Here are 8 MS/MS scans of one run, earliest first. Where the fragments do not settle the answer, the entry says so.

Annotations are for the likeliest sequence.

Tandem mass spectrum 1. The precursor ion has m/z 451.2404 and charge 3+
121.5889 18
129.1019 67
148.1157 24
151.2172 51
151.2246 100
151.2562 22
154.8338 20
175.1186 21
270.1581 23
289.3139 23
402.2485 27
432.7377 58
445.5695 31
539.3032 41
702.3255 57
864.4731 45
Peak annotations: {"y7²⁺": 432.7377, "y7": 864.4731, "y4": 539.3032, "prec-NH3³⁺": 445.5695, "y3": 402.2485, "y4²⁺": 270.1581, "y1": 175.1186}
Match: KASSNPDLHLNR 0.90
Matched intensity: 39%

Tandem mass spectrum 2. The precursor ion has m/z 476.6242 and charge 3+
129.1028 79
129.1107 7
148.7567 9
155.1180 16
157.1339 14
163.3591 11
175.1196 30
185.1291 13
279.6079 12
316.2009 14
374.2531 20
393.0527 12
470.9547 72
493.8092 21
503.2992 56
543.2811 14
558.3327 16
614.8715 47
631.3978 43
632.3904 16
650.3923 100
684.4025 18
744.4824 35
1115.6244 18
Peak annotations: {"y11²⁺": 650.3923, "prec-NH3³⁺": 470.9547, "y4": 503.2992, "y10²⁺": 614.8715, "y5": 631.3978, "y6": 744.4824, "y1": 175.1196, "y8²⁺": 493.8092, "y3": 374.2531, "b6": 684.4025, "y9²⁺": 558.3327, "internal-AI-CO": 157.1339, "y5²⁺": 316.2009, "internal-AI": 185.1291}
Match: KAIEELLKEAKR 0.99
Matched intensity: 72%

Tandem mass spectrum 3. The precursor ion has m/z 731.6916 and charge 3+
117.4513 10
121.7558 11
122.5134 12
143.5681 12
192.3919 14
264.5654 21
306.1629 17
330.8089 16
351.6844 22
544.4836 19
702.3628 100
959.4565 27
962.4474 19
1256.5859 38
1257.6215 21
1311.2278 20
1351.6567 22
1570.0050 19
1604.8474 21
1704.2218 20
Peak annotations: {"y6": 702.3628, "y12": 1256.5859, "y9": 959.4565, "y6²⁺": 351.6844, "y2": 306.1629}
Match: TGTLIQGHEPEAGEAPLGEMR 0.60; else none of these 0.40

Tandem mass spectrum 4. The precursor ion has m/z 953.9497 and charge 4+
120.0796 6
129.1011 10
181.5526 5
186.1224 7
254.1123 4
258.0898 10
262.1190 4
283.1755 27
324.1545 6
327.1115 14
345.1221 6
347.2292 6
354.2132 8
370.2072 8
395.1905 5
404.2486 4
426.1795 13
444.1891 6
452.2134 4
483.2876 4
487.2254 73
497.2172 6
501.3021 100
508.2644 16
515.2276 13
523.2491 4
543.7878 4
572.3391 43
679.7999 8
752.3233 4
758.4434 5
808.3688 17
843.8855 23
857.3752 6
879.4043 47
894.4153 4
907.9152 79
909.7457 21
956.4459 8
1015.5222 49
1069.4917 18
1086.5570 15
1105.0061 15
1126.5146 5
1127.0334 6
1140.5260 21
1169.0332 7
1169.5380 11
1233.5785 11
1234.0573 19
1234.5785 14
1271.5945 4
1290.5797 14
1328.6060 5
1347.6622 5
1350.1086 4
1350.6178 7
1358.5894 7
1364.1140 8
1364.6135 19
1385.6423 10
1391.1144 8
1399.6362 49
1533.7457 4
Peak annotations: {"y5": 501.3021, "b18²⁺": 907.9152, "b4": 487.2254, "y10": 1015.5222, "b28²⁺": 1399.6362, "b17²⁺": 879.4043, "y6": 572.3391, "internal-PGK": 283.1755, "b16²⁺": 843.8855, "b27³⁺": 909.7457, "b23²⁺": 1140.5260, "b27²⁺ M+1": 1364.6135, "b21²⁺": 1069.4917, "b15²⁺": 808.3688, "y10²⁺": 508.2644, "y11": 1086.5570, "b22²⁺": 1105.0061, "internal-PC[Carbamidomethyl]S-H2O": 327.1115, "b26²⁺": 1290.5797, "internal-PC[Carbamidomethyl]SVA": 515.2276, "b24²⁺ M+1": 1169.5380, "internal-PC[Carbamidomethyl]": 258.0898, "internal-APGK": 354.2132, "internal-PGKS": 370.2072, "b19²⁺": 956.4459, "b12²⁺": 679.7999, "b28-NH3²⁺": 1391.1144, "b27²⁺": 1364.1140, "b12": 1358.5894, "internal-GK": 186.1224, "b24²⁺": 1169.0332, "internal-PC[Carbamidomethyl]S": 345.1221, "internal-PPE": 324.1545, "Imm-F": 120.0796, "internal-PC[Carbamidomethyl]SV": 444.1891, "y3": 347.2292, "b8": 857.3752, "y8": 758.4434, "y13": 1347.6622, "internal-PPEA": 395.1905, "y15": 1533.7457, "y11²⁺": 543.7878, "internal-PPEAAG": 523.2491, "y4": 404.2486, "internal-NF": 262.1190, "prec³⁺": 1271.5945, "y18-NH3²⁺": 894.4153, "y5-H2O": 483.2876}
Match: SRQDPGTDRTEDSGLAAGPPEAAGENFAPC[Carbamidomethyl]SVAPGKSL 0.99
Matched intensity: 87%

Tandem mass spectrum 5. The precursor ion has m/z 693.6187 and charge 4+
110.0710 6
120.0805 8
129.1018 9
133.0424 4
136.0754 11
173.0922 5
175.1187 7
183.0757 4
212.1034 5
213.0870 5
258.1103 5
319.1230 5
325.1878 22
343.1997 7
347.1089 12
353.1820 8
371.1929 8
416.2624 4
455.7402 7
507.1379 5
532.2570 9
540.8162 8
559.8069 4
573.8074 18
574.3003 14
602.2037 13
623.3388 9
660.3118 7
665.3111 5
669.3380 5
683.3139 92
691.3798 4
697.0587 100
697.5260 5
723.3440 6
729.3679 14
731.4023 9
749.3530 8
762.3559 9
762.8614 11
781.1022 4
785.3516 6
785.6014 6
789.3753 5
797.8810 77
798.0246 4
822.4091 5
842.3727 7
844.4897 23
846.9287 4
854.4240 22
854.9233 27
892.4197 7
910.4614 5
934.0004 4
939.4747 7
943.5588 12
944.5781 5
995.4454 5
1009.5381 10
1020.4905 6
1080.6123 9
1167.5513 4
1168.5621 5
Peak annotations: {"y18³⁺": 697.0587, "b6": 683.3139, "y7": 844.4897, "internal-LTQ-H2O": 325.1878, "y8": 943.5588, "b7-H2O": 762.3559, "y9": 1080.6123, "y6": 731.4023, "y9²⁺": 540.8162, "b12-NH3²⁺": 660.3118, "internal-LTQ": 343.1997, "y1": 175.1187, "Imm-H": 110.0710, "b6-H2O": 665.3111, "y3": 416.2624}
Match: QRGEPDPRDALTQQVHVLSLDQIR 0.90
Matched intensity: 42%

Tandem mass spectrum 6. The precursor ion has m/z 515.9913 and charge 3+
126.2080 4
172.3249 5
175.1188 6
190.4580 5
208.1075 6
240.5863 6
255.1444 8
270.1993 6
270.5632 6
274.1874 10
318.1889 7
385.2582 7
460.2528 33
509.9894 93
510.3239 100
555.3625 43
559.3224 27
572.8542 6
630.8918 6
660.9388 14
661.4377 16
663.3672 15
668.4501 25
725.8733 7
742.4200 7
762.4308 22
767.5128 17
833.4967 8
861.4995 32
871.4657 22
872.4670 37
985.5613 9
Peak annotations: {"prec-NH3³⁺": 510.3239, "prec-H2O³⁺": 509.9894, "y5": 555.3625, "b8-NH3": 861.4995, "y6": 668.4501, "b7-NH3": 762.4308, "y7": 767.5128, "y12²⁺ M+1": 661.4377, "b6-NH3": 663.3672, "y12²⁺": 660.9388, "y2-NH3": 255.1444, "y3": 385.2582, "b11-NH3²⁺": 572.8542, "b2-H2O": 208.1075, "y1": 175.1188}
Match: QPQARVVVLGLLPR 0.90
Matched intensity: 66%
Looks chimeric with: SSLRGLAGEIVGEVR (3+, m/z 514.96): y2 274.1874, y4 460.2528, y5 559.3224, b8 742.4200, b9 871.4657

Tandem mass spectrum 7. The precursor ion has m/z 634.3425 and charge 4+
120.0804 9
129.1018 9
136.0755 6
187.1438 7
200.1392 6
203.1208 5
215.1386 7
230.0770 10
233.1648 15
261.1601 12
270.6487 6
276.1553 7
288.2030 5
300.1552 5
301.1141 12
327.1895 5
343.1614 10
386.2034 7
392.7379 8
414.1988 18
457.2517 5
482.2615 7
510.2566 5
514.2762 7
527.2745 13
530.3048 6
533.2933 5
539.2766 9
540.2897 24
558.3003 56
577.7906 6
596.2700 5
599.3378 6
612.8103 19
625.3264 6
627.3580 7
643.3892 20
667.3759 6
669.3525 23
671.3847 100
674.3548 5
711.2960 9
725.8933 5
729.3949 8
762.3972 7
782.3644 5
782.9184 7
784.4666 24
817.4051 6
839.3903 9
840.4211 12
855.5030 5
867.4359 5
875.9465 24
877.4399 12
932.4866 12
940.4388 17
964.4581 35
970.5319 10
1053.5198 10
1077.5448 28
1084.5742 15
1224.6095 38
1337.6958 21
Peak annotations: {"b6": 671.3847, "b5": 558.3003, "y10": 1224.6095, "y8": 964.4581, "y9": 1077.5448, "y15²⁺": 875.9465, "b7": 784.4666, "b5-H2O": 540.2897, "y11²⁺": 669.3525, "y11": 1337.6958, "a6": 643.3892, "y10²⁺": 612.8103, "internal-IADN": 414.1988, "b10": 1084.5742, "internal-IF-CO": 233.1648, "internal-ADN": 301.1141, "internal-IF": 261.1601, "y16²⁺": 932.4866, "y14²⁺": 840.4211, "internal-DN": 230.0770, "internal-DNI": 343.1614, "b9": 970.5319, "Imm-F": 120.0804, "y9²⁺": 539.2766, "b7²⁺": 392.7379, "internal-TI-CO": 187.1438, "y13²⁺": 782.9184, "internal-TI": 215.1386, "y2": 276.1553, "y6": 762.3972, "a5": 530.3048, "b5-H2O²⁺": 270.6487, "b11²⁺": 599.3378, "b8": 855.5030, "b6-H2O²⁺": 327.1895, "y12²⁺": 725.8933, "b4": 457.2517, "y4": 533.2933, "y15-NH3²⁺": 867.4359, "internal-IAD": 300.1552}
Match: RQATTIIADNIIFLSDQTKEKE 0.99
Matched intensity: 78%

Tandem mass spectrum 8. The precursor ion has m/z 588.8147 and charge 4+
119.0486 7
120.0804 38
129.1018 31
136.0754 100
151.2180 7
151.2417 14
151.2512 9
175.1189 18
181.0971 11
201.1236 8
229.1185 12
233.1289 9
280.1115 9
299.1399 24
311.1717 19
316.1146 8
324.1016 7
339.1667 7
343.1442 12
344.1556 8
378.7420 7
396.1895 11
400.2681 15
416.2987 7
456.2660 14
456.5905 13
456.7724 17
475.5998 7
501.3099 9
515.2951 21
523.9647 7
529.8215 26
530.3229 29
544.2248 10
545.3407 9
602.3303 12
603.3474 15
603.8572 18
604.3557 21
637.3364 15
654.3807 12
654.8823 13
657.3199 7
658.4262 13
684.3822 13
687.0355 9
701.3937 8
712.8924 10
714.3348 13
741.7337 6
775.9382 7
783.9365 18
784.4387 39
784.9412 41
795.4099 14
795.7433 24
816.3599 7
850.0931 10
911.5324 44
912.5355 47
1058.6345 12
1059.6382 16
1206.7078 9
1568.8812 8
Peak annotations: {"y15-NH3²⁺": 784.9412, "y15-H2O²⁺": 784.4387, "Imm-F": 120.0804, "y5": 515.2951, "y1": 175.1189, "y12²⁺": 637.3364, "y7²⁺": 378.7420}
Match: DSFKAFAKALGVMDDLKSGVPR 0.60; else none of these 0.40

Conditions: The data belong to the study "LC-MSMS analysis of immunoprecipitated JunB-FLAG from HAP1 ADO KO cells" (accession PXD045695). The material is from Homo sapiens. Recorded for this sample: strain: HAP1; material: cells; genotype: ADO knockout, transfected with JUNB-FLAG plasmid; health: chronic myelogenous leukemia derived cell line; treatment: non-targeting control siRNA; dose: 25 nM siRNA; medium: IMDM; extract: JUNB-FLAG immunoprecipitation (Flag-Trap), Arg-C digest. MS/MS on Orbitrap Eclipse, fragmentation by HCD.